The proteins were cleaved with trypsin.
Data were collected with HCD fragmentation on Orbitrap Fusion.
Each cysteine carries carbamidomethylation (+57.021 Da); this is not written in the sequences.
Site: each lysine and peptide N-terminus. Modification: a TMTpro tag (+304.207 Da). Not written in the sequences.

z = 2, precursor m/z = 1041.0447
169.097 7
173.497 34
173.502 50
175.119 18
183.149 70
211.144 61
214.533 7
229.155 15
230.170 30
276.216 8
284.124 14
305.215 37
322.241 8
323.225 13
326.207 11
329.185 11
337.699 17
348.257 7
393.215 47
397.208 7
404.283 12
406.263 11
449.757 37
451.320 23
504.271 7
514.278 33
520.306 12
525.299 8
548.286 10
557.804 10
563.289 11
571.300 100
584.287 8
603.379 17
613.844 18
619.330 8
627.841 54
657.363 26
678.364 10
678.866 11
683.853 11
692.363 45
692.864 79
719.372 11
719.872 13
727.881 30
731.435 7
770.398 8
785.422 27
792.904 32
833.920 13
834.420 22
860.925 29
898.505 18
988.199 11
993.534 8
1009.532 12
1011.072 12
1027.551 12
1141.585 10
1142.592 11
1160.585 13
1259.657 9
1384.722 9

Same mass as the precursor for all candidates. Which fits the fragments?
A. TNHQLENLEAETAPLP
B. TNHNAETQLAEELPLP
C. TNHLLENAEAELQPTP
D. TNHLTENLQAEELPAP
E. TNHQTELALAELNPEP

The answer is A.

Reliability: high
Fragment ions: 229.155: y2; 326.207: y3; 406.263: b1; 520.306: b2; 657.363: b3; 785.422: b4; 898.505: b5; 1027.551: b6; 1141.585: b7; 627.841: b8^2; 692.363: b9^2; 727.881: b10^2; 211.144: y2-18; 1009.532: b6-18; 619.330: b8-17^2; 683.853: b9-17^2; 719.372: b10-17^2; 833.920: b12-18^2; 834.420: b12-17^2; 305.215: cleaved tag; 719.872: b10-17^2 iso1; 1142.592: b7 iso1